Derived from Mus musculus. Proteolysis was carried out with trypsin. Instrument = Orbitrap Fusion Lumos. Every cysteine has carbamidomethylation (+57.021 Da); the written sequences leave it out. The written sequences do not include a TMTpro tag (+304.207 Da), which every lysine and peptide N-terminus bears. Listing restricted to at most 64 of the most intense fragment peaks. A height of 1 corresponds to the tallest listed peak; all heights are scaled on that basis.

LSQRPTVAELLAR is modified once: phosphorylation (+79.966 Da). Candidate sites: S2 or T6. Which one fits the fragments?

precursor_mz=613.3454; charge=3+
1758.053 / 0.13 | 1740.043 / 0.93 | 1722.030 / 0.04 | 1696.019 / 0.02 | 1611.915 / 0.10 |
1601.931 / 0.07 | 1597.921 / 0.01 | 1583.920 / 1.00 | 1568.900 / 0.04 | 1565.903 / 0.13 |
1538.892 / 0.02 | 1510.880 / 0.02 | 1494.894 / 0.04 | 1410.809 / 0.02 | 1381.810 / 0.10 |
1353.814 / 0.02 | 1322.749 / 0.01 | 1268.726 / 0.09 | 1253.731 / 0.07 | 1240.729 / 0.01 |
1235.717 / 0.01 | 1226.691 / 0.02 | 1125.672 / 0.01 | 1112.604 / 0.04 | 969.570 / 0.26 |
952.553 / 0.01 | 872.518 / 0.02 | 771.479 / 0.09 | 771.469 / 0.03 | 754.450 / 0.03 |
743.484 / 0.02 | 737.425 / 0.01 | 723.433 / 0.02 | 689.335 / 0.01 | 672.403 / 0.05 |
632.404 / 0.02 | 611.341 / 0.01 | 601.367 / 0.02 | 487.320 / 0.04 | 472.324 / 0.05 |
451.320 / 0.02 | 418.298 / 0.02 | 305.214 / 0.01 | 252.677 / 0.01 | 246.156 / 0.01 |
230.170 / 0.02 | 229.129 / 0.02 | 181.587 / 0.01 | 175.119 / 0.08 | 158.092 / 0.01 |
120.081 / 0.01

Evidence: y8 at 872.518, y10 at 1125.672 and y11 at 1253.731. Fits S2. Does not fit T6. Result: site S2, LS(+79.97)QRPTVAELLAR.

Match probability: 0.99
Fragment assignments: y1-NH3 at 158.092, y1 at 175.119, y2-NH3 at 229.129, y2 at 246.156, intact tag at 305.214, b1 at 418.298, y4 at 472.324, b2-H3PO4 at 487.320, y5 at 601.367, PTVAEL internal at 611.341, y6 at 672.403, y7-NH3 at 754.450, y7 at 771.469, b4-H3PO4 at 771.479, y8 at 872.518, y9-NH3 at 952.553, y9 at 969.570, y10 at 1125.672, y11-H2O at 1235.717, y11 at 1253.731, b9-H3PO4 at 1268.726, y12-H3PO4 at 1322.749, b10-H3PO4 at 1381.810, b11-H3PO4 at 1494.894